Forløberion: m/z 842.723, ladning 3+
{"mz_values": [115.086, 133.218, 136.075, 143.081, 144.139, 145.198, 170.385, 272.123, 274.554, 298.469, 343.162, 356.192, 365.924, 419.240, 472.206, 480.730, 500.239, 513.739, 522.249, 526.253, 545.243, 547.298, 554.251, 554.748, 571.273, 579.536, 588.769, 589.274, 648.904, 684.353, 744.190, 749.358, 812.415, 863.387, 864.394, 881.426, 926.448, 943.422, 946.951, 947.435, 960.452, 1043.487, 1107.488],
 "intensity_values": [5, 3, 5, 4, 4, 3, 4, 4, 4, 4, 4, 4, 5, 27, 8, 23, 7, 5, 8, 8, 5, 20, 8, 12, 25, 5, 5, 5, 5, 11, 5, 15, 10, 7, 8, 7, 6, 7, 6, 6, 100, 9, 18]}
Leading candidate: AAAEEVLQNYSGSVM[+15.9949]PNSDQPFR [0.99]
Modifications: oxidation on M15; Chemical formula: C107H164N30O39S; Calculated monoisotopic mass: 2525.1493 Da; Explained intensity: 74%; Bond coverage: 12 of 22; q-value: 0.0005; Precursor neutral mass: 2525.147 Da; Stretches of unproven order: A3-E4, Y10-V14, P16-N17, S18-D19, P21-R23
Fragment assignments: {"y3": 419.240, "y4": 547.298, "y6": 749.358, "y8": 960.452, "y8^2": 480.730, "y9": 1107.488, "y9^2": 554.251, "b2": 143.081, "b4": 343.162, "b5": 472.206, "b6": 571.273, "b7": 684.353, "b8": 812.415, "b9": 926.448, "y8-NH3": 943.422, "y9-CH4SO": 1043.487, "y9-CH4SO^2": 522.249, "y9-H2O^2": 545.243, "a2": 115.086, "int. AAE": 272.123, "int. LQN": 356.192, "imm Y": 136.075}

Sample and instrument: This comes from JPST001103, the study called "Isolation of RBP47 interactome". Sample source (organism): Arabidopsis thaliana. The study asks whether the stress granule protein TSN acts as a scaffold for stress granule composition in Arabidopsis. GFP-RBP47 protein complexes were immunoprecipitated from leaves of wild-type and tsn1 tsn2 double knockout plants under normal (23°C) or heat stress (39°C, 60 min) conditions. Free-GFP plants were the control, with two biological replicates. Experimental condition: material: leaf; extract: anti-GFP immunoprecipitate, on-bead tryptic digest. Digested with trypsin. The peptides were measured on LTQ Orbitrap.